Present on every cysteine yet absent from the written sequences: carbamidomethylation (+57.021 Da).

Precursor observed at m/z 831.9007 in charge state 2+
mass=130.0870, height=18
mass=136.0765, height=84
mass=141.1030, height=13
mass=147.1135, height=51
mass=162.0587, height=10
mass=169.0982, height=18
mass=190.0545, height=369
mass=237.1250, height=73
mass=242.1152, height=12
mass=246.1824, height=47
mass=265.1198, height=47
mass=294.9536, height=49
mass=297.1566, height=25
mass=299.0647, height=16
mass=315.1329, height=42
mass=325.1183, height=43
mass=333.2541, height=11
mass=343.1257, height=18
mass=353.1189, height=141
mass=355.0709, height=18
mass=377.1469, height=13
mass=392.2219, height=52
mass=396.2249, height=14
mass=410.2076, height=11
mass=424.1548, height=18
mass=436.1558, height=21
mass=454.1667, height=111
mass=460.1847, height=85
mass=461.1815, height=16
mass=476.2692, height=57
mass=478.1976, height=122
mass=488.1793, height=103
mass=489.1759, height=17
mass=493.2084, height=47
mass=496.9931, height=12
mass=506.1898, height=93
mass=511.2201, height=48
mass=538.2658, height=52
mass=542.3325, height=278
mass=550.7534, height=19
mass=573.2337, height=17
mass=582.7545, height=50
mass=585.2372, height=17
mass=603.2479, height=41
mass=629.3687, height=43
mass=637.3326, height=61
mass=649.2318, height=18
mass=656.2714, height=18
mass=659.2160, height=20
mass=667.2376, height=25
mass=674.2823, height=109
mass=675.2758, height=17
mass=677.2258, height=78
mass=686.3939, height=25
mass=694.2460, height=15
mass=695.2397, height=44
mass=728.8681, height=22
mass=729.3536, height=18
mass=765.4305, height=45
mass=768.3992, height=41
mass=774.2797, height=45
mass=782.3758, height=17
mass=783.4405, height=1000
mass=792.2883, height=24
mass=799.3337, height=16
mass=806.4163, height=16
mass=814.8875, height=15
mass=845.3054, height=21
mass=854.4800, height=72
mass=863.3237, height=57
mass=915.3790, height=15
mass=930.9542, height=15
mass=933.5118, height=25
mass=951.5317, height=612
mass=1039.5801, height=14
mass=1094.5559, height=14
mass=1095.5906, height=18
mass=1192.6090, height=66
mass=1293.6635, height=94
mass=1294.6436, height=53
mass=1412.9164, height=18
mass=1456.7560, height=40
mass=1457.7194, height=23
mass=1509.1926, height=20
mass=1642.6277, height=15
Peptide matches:
1. [Acetyl]-M[Oxidation]YTNGSPAPGSPAQVK (0.99)
Chemical formula: C71H111N19O25S; Theoretical neutral mass: 1661.7719 Da; Precursor mass error: +9.0 ppm; Explained intensity: 66%; Protein match: 55 kDa erythrocyte membrane protein (MPP1, Q00013); Taxon: Homo sapiens; Observed mass: 1661.787 Da
Peaks accounted for:
y_1-NH3+	130.09
imm. Y	136.08
int(PA-CO)	141.10
y_1+	147.11
a_1+	162.06
int(PA)	169.10
b_1+	190.05
int(YT-CO)	237.13
int(GSP)	242.12
y_2+	246.18
int(YT)	265.12
int(PAQ)	297.16
b_2+	353.12
y_8++	392.22
int(PAQV)	396.22
int(PAPGS)	410.21
b_3-H2O+	436.16
b_3+	454.17
y_10++	476.27
int(PGSPAQ)	538.27
y_5+	542.33
y_6+	629.37
y_7+	686.39
b_6-NH3+	695.24
y_15-NH3++	728.87
y_8-H2O+	765.43
y_8+	783.44
b_7-NH3+	792.29
y_9+	854.48
b_8-NH3+	863.32
y_10+	951.53
y_12+	1095.59
y_13-NH3+	1192.61

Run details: The sample analysed here came from Homo sapiens. Fragmentation = HCD.